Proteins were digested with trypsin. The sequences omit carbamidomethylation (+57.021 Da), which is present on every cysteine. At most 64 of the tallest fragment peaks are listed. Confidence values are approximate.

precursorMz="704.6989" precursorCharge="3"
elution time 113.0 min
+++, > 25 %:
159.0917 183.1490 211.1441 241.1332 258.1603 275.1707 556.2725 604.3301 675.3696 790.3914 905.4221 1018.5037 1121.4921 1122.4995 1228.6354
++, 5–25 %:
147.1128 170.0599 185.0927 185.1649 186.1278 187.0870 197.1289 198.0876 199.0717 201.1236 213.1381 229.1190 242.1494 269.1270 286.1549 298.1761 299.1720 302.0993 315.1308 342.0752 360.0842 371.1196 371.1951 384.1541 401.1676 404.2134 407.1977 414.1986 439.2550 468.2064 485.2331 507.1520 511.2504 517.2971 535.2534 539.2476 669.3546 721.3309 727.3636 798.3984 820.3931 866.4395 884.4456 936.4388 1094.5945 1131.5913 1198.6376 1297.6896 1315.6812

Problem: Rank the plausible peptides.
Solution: AAVENAIQSPLLDDASIEGAK (99%)

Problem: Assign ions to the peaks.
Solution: 147.1128 is y1 | 183.1490 is int. PL-CO | 185.0927 is int. SP | 201.1236 is y2-NH3 | 211.1441 is int. PL | 229.1190 is int. VE | 242.1494 is b3 | 275.1707 is y3 | 298.1761 is int. SPL | 299.1720 is int. NAI | 302.0993 is int. DDA | 315.1308 is int. ENA | 371.1951 is b4 | 404.2134 is y4 | 414.1986 is int. AVEN | 439.2550 is int. PLLD | 468.2064 is b5-NH3 | 485.2331 is b5 | 517.2971 is y5 | 539.2476 is b6-NH3 | 556.2725 is b6 | 604.3301 is y6 | 669.3546 is b7 | 675.3696 is y7 | 790.3914 is y8 | 866.4395 is b9-H2O | 884.4456 is b9 | 905.4221 is y9 | 1018.5037 is y10 | 1094.5945 is b11 | 1131.5913 is y11 | 1228.6354 is y12 | 1315.6812 is y13

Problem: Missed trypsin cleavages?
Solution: None.

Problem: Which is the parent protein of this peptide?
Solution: Cell division protein FtsZ (ftsZ, A0A1Q2RL55, Helicobacter pylori), residues 256 to 276.

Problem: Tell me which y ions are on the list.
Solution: y1, y3, y4, y5, y6, y7, y8, y9, y10, y11, y12 and y13.

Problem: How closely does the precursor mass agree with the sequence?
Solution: A theoretical m/z of 704.6988 puts the error at +0.1 ppm.